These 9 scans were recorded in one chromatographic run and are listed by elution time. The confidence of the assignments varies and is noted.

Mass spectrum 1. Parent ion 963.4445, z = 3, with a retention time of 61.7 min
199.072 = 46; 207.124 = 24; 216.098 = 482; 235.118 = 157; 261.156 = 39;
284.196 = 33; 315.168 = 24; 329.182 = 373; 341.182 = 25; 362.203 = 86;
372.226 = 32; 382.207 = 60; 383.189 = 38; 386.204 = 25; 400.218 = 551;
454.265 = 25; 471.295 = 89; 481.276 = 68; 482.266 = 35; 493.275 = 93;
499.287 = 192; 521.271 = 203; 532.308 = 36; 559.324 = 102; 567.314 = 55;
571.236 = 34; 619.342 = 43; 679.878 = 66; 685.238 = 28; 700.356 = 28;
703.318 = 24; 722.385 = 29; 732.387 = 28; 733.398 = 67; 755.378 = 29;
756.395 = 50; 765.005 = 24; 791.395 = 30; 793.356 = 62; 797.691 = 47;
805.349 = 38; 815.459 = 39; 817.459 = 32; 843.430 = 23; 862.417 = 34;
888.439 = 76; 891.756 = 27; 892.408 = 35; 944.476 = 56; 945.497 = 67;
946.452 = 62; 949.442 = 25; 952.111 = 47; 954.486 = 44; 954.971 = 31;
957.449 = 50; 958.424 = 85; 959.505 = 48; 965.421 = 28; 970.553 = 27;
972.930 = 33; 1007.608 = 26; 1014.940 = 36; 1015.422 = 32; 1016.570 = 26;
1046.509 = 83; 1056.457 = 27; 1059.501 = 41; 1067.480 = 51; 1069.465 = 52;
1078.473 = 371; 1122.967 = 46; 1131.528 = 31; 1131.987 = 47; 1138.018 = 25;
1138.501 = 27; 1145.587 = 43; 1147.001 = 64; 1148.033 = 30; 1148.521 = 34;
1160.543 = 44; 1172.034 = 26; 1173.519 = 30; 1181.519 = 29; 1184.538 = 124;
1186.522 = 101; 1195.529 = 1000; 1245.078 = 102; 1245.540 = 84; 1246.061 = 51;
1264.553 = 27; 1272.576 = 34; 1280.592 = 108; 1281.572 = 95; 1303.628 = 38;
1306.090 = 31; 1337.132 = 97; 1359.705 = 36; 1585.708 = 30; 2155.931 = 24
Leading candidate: not identified
Precursor neutral mass: 2887.312 Da

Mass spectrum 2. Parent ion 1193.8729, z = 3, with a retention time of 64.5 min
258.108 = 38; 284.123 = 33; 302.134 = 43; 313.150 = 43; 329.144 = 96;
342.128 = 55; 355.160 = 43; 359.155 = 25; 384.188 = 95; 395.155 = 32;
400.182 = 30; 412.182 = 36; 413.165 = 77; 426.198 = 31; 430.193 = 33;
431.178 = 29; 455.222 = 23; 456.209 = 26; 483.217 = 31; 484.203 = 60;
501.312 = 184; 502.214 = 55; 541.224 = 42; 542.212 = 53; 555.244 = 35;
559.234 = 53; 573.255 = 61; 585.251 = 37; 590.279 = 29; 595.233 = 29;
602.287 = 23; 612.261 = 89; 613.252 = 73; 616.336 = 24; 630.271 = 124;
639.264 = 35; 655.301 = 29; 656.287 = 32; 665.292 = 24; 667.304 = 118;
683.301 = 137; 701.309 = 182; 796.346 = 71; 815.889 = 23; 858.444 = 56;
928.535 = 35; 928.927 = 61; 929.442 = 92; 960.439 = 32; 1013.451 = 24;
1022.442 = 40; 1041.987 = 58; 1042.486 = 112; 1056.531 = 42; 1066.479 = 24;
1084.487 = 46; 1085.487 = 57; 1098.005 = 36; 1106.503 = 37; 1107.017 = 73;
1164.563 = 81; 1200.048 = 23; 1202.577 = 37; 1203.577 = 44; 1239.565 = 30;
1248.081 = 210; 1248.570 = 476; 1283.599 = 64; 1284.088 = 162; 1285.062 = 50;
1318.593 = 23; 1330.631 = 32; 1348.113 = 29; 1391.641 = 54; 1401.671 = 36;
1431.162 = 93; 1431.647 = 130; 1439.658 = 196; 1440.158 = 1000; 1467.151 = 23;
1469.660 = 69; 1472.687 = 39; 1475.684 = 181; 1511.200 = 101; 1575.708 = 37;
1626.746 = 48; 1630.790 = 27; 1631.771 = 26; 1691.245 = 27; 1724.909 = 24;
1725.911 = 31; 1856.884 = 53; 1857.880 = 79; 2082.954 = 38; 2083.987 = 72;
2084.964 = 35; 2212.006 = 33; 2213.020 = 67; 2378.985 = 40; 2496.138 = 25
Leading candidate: unidentified
Precursor neutral mass: 3578.597 Da

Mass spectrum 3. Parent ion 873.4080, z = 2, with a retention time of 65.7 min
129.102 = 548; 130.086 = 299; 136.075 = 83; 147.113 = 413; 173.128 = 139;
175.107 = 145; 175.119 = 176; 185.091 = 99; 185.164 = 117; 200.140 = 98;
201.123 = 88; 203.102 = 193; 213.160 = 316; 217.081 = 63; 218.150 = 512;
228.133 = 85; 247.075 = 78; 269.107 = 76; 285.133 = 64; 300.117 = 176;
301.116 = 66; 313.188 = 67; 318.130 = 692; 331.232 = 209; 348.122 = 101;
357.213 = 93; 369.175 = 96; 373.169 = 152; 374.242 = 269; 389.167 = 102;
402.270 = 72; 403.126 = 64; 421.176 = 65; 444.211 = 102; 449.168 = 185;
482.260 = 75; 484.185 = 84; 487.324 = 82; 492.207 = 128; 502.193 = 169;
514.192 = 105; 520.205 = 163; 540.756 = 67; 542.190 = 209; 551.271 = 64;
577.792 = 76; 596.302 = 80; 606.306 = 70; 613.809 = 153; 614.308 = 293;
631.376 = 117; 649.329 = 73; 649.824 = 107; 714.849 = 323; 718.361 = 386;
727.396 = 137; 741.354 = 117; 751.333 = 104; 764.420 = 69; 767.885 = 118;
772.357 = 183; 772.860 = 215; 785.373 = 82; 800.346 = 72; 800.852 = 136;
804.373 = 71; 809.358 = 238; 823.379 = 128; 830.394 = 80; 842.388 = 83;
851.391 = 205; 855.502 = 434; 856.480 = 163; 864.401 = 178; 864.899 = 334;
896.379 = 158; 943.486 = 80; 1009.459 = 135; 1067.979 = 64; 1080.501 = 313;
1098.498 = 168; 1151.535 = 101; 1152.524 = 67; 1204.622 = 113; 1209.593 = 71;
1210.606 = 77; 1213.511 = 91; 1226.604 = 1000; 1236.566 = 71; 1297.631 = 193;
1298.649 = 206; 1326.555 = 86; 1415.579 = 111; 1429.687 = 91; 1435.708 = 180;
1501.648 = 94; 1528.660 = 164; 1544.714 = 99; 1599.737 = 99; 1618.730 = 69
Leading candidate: TTDMAPSKETEMALAK + a sodium ion in place of a proton (+21.982 Da) (site open) (confidence 90%)
From protein: Microtubule-associated protein 4 (MAP4, P27816)
Protein's organism: Homo sapiens
Precursor neutral mass: 1744.801 Da
Peak assignments:
129.102,y1-H2O+
130.086,y1-NH3+
147.113,y1+
175.107,a2+
185.091,b2-H2O+
200.140,y2-H2O+
201.123,y2-NH3+
203.102,b2+
217.081,internal TD
218.150,y2+
247.075,internal DM
300.117,b3-H2O+
313.188,internal PSK
318.130,b3+
331.232,y3+
348.122,internal TDM
402.270,y4+
421.176,a4+
449.168,b4+
502.193,b5-H2O+
520.205,b5+
613.809,y11++
649.329,y12++
714.849,y13++
772.357,y14++
772.860,y14++ isotope
785.373,y7+
800.346,b15++
800.852,b15++ isotope
864.401,precursor-H2O++
864.899,precursor-NH3++
1209.593,y11-NH3+
1210.606,y11-NH3+ isotope
1213.511,b11+
1226.604,y11+
1297.631,y12+
1415.579,b13+
1528.660,b14+

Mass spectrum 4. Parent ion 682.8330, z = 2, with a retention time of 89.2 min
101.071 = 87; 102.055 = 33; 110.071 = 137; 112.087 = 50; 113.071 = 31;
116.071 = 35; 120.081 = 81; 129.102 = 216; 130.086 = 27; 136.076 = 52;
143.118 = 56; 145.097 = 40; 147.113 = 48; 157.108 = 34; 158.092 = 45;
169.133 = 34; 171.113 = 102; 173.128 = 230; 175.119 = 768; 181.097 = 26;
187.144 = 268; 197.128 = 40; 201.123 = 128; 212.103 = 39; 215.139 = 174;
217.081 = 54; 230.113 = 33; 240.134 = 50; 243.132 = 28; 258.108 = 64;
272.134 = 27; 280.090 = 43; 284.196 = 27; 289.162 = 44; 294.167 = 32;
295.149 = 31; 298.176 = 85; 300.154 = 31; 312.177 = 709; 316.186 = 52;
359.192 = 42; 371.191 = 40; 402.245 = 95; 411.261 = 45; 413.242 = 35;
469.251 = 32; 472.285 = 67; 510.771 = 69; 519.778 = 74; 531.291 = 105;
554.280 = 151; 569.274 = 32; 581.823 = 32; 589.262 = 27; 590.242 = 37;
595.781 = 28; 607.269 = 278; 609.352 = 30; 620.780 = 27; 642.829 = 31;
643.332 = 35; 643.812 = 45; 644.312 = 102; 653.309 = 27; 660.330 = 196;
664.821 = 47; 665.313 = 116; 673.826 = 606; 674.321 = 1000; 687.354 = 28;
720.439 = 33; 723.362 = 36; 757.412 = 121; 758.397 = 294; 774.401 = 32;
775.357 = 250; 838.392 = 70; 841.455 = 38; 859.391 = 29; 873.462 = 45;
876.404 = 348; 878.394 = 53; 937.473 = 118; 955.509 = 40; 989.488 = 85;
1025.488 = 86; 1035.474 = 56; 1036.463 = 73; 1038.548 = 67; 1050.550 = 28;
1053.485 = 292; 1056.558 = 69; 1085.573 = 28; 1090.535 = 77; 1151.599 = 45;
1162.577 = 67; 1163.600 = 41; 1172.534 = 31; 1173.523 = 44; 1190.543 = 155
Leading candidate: QELVDAFVEHR with a sodium ion in place of a proton (+21.982 Da); the site is not settled (confidence 90%)
Precursor neutral mass: 1363.651 Da
Peak assignments:
101.071,a1+
102.055,imm E
110.071,imm H
112.087,imm R-NH3
120.081,imm F
157.108,y1-H2O+
158.092,y1-NH3+
175.119,y1+
215.139,internal EL-CO
230.113,a2+
243.132,internal EL
258.108,b2+
294.167,y2-H2O+
295.149,y2-NH3+
312.177,y2+
371.191,b3+
554.280,y9++
589.262,b5-H2O+
590.242,b5-NH3+
595.781,b10++
607.269,b5+
673.826,precursor-H2O++
674.321,precursor-NH3++
687.354,y5+
758.397,y6+
1025.488,a9+
1035.474,b9-H2O+
1036.463,b9-NH3+
1053.485,b9+
1090.535,y9-NH3+
1172.534,b10-H2O+
1173.523,b10-NH3+
1190.543,b10+

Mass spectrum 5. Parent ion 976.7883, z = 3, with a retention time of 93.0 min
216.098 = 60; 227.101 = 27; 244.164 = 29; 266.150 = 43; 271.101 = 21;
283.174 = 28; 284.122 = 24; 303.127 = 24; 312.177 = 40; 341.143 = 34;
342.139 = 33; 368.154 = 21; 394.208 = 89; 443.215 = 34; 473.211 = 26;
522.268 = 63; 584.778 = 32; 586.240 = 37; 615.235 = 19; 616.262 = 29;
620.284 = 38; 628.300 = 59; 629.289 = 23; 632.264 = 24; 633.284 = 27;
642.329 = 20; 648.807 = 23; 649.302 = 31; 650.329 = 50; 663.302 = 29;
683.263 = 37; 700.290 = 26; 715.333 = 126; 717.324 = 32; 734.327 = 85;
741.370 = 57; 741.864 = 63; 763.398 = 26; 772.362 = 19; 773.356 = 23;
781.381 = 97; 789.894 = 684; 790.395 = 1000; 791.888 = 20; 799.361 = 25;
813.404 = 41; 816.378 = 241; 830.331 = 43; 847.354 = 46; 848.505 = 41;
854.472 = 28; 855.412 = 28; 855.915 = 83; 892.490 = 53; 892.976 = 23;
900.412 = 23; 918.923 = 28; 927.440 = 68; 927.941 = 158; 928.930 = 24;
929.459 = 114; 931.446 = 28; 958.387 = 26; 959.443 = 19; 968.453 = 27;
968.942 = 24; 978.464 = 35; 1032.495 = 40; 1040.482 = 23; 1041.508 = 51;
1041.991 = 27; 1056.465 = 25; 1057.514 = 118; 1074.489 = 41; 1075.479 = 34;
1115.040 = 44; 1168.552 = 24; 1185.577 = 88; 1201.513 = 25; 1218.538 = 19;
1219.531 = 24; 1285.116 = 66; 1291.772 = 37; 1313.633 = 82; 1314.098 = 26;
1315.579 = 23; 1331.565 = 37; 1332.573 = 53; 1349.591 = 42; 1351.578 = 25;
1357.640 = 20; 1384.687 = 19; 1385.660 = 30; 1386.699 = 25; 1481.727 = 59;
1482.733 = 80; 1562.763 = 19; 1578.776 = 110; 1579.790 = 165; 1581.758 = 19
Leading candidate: SGASGPENFQVGSMPPAQQQITSGQMHR isolated at M+1 (confidence 40%); alternatively SGASGPENFQVGSMPPAQ[Deamidated]QQITSGQMHR (confidence 30%); alternatively SGASGPENFQ[Deamidated]VGSMPPAQQQITSGQMHR (confidence 10%)
Precursor neutral mass: 2927.343 Da (M+1 peak)
Peak assignments, taking the likeliest candidate:
216.098,b3+
227.101,internal PE
266.150,internal PPA
284.122,internal GPE
303.127,b4+
312.177,y2+
341.143,internal PEN
342.139,b5-H2O+
394.208,internal PPAQ
443.215,y3+
522.268,internal PPAQQ
584.778,y10-NH3++
586.240,b7+
628.300,y5+
648.807,y11-NH3++
649.302,y11-NH3++ isotope
650.329,internal PPAQQQ
683.263,b8-NH3+
700.290,b8+
715.333,y6+
741.370,y13++
781.381,y14-NH3++
789.894,y14++
790.395,y14++ isotope
799.361,y7-NH3+
816.378,y7+
830.331,b9-NH3+
847.354,b9+
855.412,y15++
855.915,y15++ isotope
918.923,y17-NH3++
927.440,y17++
927.941,y17++ isotope
929.459,y8+
958.387,b10-NH3+
968.453,y18-NH3++
1032.495,y19-NH3++
1040.482,y9-NH3+
1056.465,b11-H2O+
1057.514,y9+
1074.489,b11+
1168.552,y10-NH3+
1185.577,y10+
1201.513,b13-NH3+
1218.538,b13+
1219.531,b13+ isotope
1313.633,y11+
1331.565,b14-H2O+
1332.573,b14-H2O+ isotope
1349.591,b14+
1384.687,y12+
1481.727,y13+
1482.733,y13+ isotope
1578.776,y14+
1579.790,y14+ isotope

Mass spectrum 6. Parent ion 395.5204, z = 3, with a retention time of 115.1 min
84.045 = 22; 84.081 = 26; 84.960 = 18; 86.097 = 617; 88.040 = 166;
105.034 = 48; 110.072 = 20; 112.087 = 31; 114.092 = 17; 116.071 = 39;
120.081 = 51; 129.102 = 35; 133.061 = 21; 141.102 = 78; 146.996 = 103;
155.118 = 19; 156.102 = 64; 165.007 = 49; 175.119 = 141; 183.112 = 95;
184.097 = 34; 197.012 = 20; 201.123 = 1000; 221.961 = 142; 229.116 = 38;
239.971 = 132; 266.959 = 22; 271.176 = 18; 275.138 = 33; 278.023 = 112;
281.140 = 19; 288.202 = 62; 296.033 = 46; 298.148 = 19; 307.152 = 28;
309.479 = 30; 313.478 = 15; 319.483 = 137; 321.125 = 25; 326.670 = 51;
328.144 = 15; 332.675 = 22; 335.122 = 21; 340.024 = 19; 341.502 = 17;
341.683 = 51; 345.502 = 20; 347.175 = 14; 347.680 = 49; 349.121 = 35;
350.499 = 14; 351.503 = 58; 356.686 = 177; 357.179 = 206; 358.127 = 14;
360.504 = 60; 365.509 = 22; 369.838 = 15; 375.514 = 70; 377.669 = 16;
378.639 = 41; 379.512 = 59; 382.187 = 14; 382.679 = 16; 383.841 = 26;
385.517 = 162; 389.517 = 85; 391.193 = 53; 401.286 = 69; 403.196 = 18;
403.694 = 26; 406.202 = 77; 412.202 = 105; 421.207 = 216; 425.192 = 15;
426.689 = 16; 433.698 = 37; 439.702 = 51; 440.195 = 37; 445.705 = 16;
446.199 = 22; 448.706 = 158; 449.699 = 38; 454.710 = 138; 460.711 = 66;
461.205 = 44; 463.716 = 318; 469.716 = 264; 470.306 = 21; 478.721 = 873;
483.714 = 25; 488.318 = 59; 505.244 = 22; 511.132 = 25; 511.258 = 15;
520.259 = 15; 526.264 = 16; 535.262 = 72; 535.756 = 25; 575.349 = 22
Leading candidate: DIDEVSSLLR and a calcium ion in place of two protons (+37.947 Da), position not fixed by the fragments (confidence 90%)
From protein: T-complex protein 1 subunit theta (CCT8, P50990)
Protein's organism: Homo sapiens
Precursor neutral mass: 1183.539 Da
Peak assignments:
86.097,imm L/I
88.040,a1+
112.087,imm R-NH3
175.119,y1+
201.123,a2+
229.116,b2+
271.176,y2-NH3+
281.140,y7+++
288.202,y2+
319.483,y8+++
357.179,y9+++
389.517,precursor-H2O+++
401.286,y3+
412.202,y7-H2O++
421.207,y7++
469.716,y8-H2O++
470.306,y4-H2O+
478.721,y8++
488.318,y4+
511.132,b4+
535.262,y9++
575.349,y5+

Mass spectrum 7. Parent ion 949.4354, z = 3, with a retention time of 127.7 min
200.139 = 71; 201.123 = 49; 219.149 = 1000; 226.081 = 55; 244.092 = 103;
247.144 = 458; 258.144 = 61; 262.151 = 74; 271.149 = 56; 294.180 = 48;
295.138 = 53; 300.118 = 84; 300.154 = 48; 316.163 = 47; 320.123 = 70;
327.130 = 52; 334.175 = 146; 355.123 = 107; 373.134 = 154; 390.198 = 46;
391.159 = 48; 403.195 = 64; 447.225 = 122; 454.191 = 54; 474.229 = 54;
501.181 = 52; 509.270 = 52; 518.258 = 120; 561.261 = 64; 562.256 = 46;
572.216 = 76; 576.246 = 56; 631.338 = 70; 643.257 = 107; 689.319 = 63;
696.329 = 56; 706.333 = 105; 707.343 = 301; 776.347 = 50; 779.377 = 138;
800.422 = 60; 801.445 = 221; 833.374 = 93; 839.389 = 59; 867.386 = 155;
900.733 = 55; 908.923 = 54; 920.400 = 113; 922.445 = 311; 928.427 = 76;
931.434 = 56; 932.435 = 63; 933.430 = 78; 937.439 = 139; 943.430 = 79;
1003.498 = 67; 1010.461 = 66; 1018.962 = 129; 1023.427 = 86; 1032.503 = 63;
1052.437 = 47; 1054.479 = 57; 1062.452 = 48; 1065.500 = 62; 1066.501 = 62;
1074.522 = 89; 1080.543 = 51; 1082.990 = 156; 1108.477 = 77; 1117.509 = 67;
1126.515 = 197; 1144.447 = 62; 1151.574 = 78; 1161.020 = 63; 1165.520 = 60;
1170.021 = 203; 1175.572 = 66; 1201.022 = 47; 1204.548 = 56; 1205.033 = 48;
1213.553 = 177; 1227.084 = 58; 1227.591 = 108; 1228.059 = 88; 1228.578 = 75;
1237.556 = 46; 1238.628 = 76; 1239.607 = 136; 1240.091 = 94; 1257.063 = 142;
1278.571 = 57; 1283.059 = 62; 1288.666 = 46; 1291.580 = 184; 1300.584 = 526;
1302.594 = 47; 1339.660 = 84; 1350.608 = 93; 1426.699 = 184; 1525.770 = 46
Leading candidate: not identified
Precursor neutral mass: 2845.284 Da

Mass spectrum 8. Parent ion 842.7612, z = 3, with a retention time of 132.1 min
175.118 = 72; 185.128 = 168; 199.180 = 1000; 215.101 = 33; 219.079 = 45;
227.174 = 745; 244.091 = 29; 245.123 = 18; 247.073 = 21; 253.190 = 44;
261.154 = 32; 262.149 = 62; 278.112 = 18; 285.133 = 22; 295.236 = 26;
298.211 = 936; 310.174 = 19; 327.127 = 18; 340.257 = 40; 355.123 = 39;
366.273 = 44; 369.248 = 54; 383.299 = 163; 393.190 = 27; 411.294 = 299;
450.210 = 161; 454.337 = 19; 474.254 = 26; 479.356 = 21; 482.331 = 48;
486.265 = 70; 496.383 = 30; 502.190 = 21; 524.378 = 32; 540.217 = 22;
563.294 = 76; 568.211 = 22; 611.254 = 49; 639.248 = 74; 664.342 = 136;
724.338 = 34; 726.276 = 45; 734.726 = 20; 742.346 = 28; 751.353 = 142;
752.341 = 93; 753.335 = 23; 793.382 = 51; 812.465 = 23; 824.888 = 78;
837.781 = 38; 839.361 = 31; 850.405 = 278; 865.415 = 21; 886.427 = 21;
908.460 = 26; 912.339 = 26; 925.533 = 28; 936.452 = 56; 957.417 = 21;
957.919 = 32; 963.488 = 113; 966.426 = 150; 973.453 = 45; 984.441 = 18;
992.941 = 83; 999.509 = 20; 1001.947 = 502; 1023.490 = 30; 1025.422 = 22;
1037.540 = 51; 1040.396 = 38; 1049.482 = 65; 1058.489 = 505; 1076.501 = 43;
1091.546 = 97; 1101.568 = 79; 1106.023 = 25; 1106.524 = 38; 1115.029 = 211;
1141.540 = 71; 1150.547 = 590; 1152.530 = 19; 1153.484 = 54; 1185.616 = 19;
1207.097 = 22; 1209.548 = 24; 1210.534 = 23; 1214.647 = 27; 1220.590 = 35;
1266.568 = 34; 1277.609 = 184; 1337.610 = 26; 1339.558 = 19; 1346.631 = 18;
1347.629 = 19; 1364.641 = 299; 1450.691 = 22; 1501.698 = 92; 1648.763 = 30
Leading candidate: LIALLAN[Ammonia-loss]GEFHSGEQLGETLGMSR (confidence 70%)
Precursor neutral mass: 2525.262 Da
Peak assignments:
175.118,y1+
185.128,internal IA
199.180,a2+
219.079,internal MS
227.174,b2+
245.123,y2-NH3+
262.149,y2+
285.133,internal FH
298.211,b3+
355.123,internal AN[Ammonia-loss]GE
369.248,internal ALLA
383.299,a4+
393.190,y3+
411.294,b4+
450.210,y4+
496.383,a5+
524.378,b5+
563.294,y5+
664.342,y6+
742.346,y14-H2O++
751.353,y14++
793.382,y7+
824.888,y15++
850.405,y8+
957.417,y18-H2O++
957.919,y18-NH3++
963.488,y9+
966.426,y18++
992.941,y19-H2O++
1001.947,y19++
1049.482,y20-H2O++
1058.489,y20++
1091.546,y10+
1106.023,y21-H2O++
1106.524,y21-NH3++
1115.029,y21++
1141.540,y22-H2O++
1150.547,y22++
1207.097,y23++
1220.590,y11+
1277.609,y12+
1346.631,y13-H2O+
1347.629,y13-H2O+ isotope
1364.641,y13+
1501.698,y14+
1648.763,y15+

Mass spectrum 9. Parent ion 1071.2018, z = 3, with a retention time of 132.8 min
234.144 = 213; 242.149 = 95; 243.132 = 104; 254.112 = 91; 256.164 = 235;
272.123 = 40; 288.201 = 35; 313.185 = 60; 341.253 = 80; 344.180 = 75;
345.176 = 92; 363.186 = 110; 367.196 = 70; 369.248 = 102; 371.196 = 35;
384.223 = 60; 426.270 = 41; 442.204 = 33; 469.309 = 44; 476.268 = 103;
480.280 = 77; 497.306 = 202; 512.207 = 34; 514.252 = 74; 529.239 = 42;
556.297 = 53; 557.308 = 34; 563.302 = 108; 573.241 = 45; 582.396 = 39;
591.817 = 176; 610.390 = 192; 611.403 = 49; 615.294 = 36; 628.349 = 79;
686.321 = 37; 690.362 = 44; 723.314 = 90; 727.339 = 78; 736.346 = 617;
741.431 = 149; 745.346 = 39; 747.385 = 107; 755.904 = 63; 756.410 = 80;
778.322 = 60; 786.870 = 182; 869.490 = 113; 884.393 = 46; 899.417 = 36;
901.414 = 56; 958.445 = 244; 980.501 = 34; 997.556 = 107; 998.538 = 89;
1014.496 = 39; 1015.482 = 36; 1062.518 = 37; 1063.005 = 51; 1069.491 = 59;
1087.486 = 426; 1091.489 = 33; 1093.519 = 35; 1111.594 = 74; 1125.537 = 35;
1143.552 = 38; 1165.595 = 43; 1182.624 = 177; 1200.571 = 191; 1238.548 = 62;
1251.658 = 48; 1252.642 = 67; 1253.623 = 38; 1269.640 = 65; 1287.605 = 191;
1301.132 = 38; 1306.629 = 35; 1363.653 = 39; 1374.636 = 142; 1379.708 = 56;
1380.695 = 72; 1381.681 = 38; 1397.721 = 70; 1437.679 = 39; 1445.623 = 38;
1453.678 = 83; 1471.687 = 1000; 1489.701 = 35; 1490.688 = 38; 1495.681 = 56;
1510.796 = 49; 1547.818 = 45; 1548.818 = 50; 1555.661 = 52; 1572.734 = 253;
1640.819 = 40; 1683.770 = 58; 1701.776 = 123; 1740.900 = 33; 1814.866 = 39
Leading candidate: LAALQLMQQNASQLETPSSLEN[Ammonia-loss]GGPSSLESK (confidence 70%)
Precursor neutral mass: 3210.584 Da
Peak assignments:
234.144,y2+
242.149,internal LQ
243.132,internal LE
254.112,internal PSS-H2O
256.164,b3+
272.123,internal PSS
313.185,internal ALQ
341.253,a4+
344.180,internal LET
345.176,y3-H2O+
363.186,y3+
369.248,b4+
384.223,internal AALQ
426.270,internal ALQL
442.204,internal QQNA
469.309,a5+
476.268,y4+
480.280,b5-NH3+
497.306,b5+
514.252,internal PSSLE
563.302,y5+
582.396,a6+
610.390,b6+
727.339,y15-H2O++
736.346,y15++
741.431,b7+
747.385,y7+
786.870,y16++
869.490,b8+
899.417,y18-NH3++
958.445,y10+
997.556,b9+
1015.482,y20++
1087.486,y11+
1111.594,b10+
1165.595,b11-NH3+
1182.624,b11+
1200.571,y12+
1251.658,b12-H2O+
1252.642,b12-NH3+
1287.605,y13+
1374.636,y14+
1379.708,b13-H2O+
1380.695,b13-NH3+
1397.721,b13+
1453.678,y15-H2O+
1471.687,y15+
1510.796,b14+
1572.734,y16+
1683.770,y17-H2O+
1701.776,y17+
1740.900,b16+
1814.866,y18+

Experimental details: The study's record names Homo sapiens and Mus musculus. Protease used: trypsin. The mass spectrometer was Q Exactive.